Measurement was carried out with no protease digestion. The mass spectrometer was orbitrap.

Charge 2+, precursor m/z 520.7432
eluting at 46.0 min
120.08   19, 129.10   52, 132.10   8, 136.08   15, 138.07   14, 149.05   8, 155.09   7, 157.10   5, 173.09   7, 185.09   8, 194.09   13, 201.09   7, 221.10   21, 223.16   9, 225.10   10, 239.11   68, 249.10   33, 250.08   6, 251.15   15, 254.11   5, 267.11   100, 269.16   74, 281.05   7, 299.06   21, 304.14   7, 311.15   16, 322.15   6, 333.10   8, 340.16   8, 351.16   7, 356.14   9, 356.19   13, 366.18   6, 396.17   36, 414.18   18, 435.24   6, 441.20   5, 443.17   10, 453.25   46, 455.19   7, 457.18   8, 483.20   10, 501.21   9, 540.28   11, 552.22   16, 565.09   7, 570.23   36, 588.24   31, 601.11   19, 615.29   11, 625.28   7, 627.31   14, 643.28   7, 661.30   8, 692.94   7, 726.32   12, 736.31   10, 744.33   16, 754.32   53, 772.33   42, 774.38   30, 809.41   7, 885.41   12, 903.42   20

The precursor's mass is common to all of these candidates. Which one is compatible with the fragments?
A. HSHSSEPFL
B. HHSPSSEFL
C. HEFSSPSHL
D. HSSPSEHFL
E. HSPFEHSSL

Option C. Matched ions (b and y): 4 for A, 3 for B, 14 for C, 4 for D and 5 for E.

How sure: firm
Peak annotations: 120.08 -> imm(F), 132.10 -> y1, 157.10 -> internal SP-CO, 185.09 -> internal SP, 225.10 -> internal SH, 239.11 -> a2, 249.10 -> b2-H2O, 251.15 -> y2-H2O, 267.11 -> b2, 269.16 -> y2, 304.14 -> internal PSH-H2O, 322.15 -> internal PSH, 356.19 -> y3, 396.17 -> b3-H2O, 414.18 -> b3, 435.24 -> y4-H2O, 453.25 -> y4, 455.19 -> b8 2+, 483.20 -> b4-H2O, 501.21 -> b4, 540.28 -> y5, 570.23 -> b5-H2O, 588.24 -> b5, 627.31 -> y6, 744.33 -> a7, 754.32 -> b7-H2O, 772.33 -> b7, 774.38 -> y7, 885.41 -> y8-H2O, 903.42 -> y8